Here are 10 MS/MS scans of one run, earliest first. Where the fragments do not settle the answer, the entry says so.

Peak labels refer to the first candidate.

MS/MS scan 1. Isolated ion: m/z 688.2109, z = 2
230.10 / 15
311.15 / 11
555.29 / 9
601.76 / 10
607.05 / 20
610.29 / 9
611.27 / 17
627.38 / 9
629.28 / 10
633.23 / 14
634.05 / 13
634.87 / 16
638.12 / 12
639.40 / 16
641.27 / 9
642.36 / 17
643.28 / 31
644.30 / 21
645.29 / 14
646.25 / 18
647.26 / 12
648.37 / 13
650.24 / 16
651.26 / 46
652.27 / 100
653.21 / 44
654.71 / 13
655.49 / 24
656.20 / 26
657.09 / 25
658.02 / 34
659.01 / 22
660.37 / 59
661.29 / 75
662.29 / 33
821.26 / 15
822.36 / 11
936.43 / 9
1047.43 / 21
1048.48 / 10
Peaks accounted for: [(311.15, "b2"), (555.29, "b4"), (607.05, "y8²⁺"), (633.23, "y3"), (642.36, "b5"), (821.26, "y5"), (822.36, "y5+i"), (936.43, "y6"), (1047.43, "y7-H2O"), (1048.48, "y7-H2O+i")]
Candidate: YM(+15.99)EDSTY(+79.97)Y(+79.97)K (confidence 0.80)

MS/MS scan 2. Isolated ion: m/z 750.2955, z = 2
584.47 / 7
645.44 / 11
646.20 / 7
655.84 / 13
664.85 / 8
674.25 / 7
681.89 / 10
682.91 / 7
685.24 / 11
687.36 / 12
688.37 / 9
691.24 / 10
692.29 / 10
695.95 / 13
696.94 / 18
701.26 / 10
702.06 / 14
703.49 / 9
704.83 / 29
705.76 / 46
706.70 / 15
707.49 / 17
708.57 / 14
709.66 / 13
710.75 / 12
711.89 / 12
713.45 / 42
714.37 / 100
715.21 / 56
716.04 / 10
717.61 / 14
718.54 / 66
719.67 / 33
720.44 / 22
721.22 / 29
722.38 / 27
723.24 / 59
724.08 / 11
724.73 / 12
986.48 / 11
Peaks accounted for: [(584.47, "b9²⁺"), (681.89, "y11²⁺"), (986.48, "y8")]
Candidate: HNDM(+15.99)PIY(+79.97)EAADK (confidence 0.90)

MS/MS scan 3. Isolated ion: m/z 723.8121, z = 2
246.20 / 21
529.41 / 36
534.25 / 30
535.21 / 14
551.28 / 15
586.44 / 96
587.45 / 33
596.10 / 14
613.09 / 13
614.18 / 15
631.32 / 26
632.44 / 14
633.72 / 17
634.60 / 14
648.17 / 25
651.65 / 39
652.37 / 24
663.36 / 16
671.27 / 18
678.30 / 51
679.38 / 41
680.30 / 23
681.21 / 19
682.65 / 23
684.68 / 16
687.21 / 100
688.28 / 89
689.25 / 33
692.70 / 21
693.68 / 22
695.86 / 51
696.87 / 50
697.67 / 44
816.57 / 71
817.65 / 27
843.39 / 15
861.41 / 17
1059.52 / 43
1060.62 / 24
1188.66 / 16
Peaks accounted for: [(246.20, "y2"), (529.41, "y5"), (586.44, "y6"), (587.45, "y6+i"), (613.09, "b5-H2O"), (614.18, "b5-NH3"), (631.32, "b5"), (816.57, "y8"), (817.65, "y8+i"), (843.39, "b7-H2O"), (861.41, "b7"), (1059.52, "y9"), (1060.62, "y9+i"), (1188.66, "y10")]
Candidate: GSNEY(+79.97)TEGPSVVK (confidence 0.99)

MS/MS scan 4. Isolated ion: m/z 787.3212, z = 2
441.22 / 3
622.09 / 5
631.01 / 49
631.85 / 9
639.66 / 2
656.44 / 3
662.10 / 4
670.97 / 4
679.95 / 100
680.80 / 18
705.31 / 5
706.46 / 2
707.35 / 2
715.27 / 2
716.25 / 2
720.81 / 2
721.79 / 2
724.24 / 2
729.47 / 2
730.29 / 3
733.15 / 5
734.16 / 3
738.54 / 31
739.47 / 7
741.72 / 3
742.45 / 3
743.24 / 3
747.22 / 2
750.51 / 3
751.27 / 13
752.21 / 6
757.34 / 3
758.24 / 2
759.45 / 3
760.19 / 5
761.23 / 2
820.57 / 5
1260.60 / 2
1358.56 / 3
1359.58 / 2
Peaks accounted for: [(631.01, "y10-H3PO4²⁺"), (656.44, "b6-H3PO4"), (679.95, "y10²⁺"), (705.31, "y5"), (706.46, "y5+i"), (738.54, "parent-H3PO4²⁺"), (1260.60, "y10-H3PO4"), (1358.56, "y10"), (1359.58, "y10+i")]
Candidate: SKPPYT(+79.97)DY(+79.97)VSTR (confidence 0.50) / SKPPY(+79.97)TDY(+79.97)VSTR (confidence 0.20) / SKPPYT(+79.97)DYVS(+79.97)TR (confidence 0.10)
These differ only in where the modification sits.

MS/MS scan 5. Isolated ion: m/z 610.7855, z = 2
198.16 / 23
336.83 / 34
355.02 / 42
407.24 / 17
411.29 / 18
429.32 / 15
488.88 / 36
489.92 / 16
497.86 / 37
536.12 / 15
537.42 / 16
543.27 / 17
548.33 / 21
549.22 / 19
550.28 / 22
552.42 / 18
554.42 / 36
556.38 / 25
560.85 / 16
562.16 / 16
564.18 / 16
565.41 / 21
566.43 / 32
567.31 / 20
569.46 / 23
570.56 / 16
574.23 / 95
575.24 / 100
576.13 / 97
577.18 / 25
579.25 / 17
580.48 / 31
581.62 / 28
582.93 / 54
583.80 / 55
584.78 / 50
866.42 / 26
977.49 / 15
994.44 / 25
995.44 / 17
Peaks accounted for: [(355.02, "b3"), (407.24, "y3"), (497.86, "y7²⁺"), (536.12, "y4"), (554.42, "y8²⁺"), (866.42, "y6"), (977.49, "y7-NH3"), (994.44, "y7"), (995.44, "y7+i")]
Candidate: ILQY(+79.97)SEPYK (confidence 0.50) / ILQYS(+79.97)EPYK (confidence 0.45)
These differ only in where the modification sits.

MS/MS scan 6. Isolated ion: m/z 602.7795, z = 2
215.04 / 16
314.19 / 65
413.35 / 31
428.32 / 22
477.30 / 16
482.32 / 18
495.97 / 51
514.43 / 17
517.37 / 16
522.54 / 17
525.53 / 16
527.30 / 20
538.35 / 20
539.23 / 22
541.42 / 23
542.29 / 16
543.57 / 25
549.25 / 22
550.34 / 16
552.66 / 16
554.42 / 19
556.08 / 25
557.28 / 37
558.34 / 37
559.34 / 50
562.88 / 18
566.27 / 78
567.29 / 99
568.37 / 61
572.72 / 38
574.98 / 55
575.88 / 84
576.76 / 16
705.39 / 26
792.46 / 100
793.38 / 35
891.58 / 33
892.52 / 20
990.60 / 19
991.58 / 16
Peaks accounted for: [(314.19, "b3"), (413.35, "b4"), (477.30, "y3"), (482.32, "b5-H2O"), (495.97, "y8²⁺"), (705.39, "y5"), (792.46, "y6"), (793.38, "y6+i"), (891.58, "y7"), (892.52, "y7+i"), (990.60, "y8")]
Candidate: DVVVSVEY(+79.97)SK (confidence 0.70) / DVVVS(+79.97)VEYSK (confidence 0.25)
These differ only in where the modification sits.

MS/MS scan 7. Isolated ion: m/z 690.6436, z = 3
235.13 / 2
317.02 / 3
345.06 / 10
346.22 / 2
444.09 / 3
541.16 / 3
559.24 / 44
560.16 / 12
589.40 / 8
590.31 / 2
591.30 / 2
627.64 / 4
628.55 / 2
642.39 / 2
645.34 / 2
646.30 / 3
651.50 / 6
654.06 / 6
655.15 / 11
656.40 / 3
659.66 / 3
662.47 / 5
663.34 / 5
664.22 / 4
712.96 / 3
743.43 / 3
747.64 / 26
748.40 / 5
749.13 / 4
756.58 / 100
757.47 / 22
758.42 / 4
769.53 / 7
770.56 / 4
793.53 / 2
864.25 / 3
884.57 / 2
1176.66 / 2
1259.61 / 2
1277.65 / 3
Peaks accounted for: [(317.02, "a2"), (345.06, "b2"), (444.09, "b3"), (541.16, "b4-H2O"), (559.24, "b4"), (560.16, "b4+i"), (642.39, "b10-H2O²⁺"), (656.40, "b5"), (747.64, "y13-H2O²⁺ or b12-H2O²⁺"), (756.58, "y13²⁺"), (769.53, "y7"), (770.56, "y7+i"), (884.57, "y8"), (1176.66, "y10"), (1259.61, "y11-H2O"), (1277.65, "y11")]
Candidate: TY(+79.97)VDPHTYEDPNQAVLK (confidence 0.95)

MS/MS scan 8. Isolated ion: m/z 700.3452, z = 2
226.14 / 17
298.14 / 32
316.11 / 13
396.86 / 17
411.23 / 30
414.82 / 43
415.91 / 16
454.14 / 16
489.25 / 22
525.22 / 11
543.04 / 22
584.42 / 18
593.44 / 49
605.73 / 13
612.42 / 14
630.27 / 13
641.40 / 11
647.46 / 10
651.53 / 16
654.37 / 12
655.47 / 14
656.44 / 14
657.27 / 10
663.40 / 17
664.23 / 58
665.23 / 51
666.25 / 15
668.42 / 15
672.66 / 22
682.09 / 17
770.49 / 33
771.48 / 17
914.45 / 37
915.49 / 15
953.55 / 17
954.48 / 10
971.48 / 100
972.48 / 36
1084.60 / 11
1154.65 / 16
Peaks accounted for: [(298.14, "b3-H2O"), (316.11, "b3"), (411.23, "b4-H2O"), (489.25, "y3"), (525.22, "b6-H2O"), (543.04, "y10²⁺"), (584.42, "y11-H2O²⁺ or y4-H2O"), (593.44, "y11²⁺"), (612.42, "b7-H2O"), (630.27, "b7"), (770.49, "y6"), (771.48, "y6+i"), (914.45, "y8"), (915.49, "y8+i"), (953.55, "y9-H2O"), (971.48, "y9"), (972.48, "y9+i"), (1084.60, "y10"), (1154.65, "b11")]
Candidate: DVTIGGSAPIY(+79.97)VK (confidence 0.99)

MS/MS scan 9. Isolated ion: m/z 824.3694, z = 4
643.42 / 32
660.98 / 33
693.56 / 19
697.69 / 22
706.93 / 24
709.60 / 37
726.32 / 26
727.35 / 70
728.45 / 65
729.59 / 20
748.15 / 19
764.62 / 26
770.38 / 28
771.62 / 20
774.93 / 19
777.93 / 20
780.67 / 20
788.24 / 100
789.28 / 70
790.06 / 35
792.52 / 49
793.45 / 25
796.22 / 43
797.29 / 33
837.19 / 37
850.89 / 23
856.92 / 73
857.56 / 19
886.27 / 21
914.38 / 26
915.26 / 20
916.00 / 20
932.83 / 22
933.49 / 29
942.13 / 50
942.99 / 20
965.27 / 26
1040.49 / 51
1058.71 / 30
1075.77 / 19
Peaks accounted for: [(727.35, "y6"), (837.19, "b16²⁺"), (942.13, "b18²⁺"), (1058.71, "y9")]
Candidate: VDGETASDSESRAES(+79.97)APLPVSADDTPEVLNR (confidence 0.10) / VDGETASDS(+79.97)ESRAESAPLPVSADDTPEVLNR (confidence 0.10) / VDGETASDSES(+79.97)RAESAPLPVSADDTPEVLNR (confidence 0.10) / VDGETAS(+79.97)DSESRAESAPLPVSADDTPEVLNR (confidence 0.10)
These differ only in where the modification sits.

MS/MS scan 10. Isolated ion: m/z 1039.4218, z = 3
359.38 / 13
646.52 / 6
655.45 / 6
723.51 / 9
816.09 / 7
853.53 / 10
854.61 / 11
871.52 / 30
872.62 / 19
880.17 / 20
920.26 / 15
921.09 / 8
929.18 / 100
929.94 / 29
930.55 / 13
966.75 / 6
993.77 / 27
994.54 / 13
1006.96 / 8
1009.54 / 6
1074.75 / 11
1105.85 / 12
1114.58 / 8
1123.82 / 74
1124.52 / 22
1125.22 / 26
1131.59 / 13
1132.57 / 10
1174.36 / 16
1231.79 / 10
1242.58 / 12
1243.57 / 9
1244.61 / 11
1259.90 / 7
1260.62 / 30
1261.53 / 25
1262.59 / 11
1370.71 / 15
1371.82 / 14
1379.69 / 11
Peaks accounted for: [(359.38, "y3"), (646.52, "y6"), (655.45, "b5"), (723.51, "y13²⁺"), (816.09, "y15²⁺"), (853.53, "b7-H2O"), (880.17, "b15²⁺ or y17-H3PO4²⁺"), (929.18, "y17²⁺"), (993.77, "y18²⁺"), (1006.96, "parent-H3PO4³⁺"), (1074.75, "y20-H3PO4²⁺ or y19²⁺"), (1114.58, "b9-NH3 or y20-H2O²⁺"), (1123.82, "y20²⁺"), (1125.22, "y21-H3PO4²⁺"), (1131.59, "b9"), (1132.57, "b9+i"), (1174.36, "y21²⁺"), (1231.79, "y22²⁺"), (1242.58, "b10-H2O or y11-NH3"), (1260.62, "b10"), (1261.53, "b10+i"), (1370.71, "b24-H2O²⁺"), (1379.69, "b24²⁺")]
Candidate: GIQLY(+79.97)DTPYEPEGQSVDSDS(+79.97)ESTVSPR (confidence 0.30) / GIQLY(+79.97)DTPYEPEGQSVDS(+79.97)DSESTVSPR (confidence 0.25) / GIQLY(+79.97)DTPYEPEGQS(+79.97)VDSDSESTVSPR (confidence 0.15) / GIQLY(+79.97)DTPYEPEGQSVDSDSES(+79.97)TVSPR (confidence 0.10)
These differ only in where the modification sits.

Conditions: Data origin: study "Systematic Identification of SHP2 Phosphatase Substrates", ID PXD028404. Source organism: Homo sapiens. Recorded for this sample: strain: HEK293 SHP2 knockout; material: cells; genotype: wild-type SHP2; treatment: EGF; extract: global, PT66 phosphotyrosine antibody and PolyMAC enrichment. The proteins were cleaved with trypsin. The peptide ions were fragmented by CID; the mass spectrometer was LTQ Orbitrap Velos. MS2 resolution: low (0.5 m/z tolerance).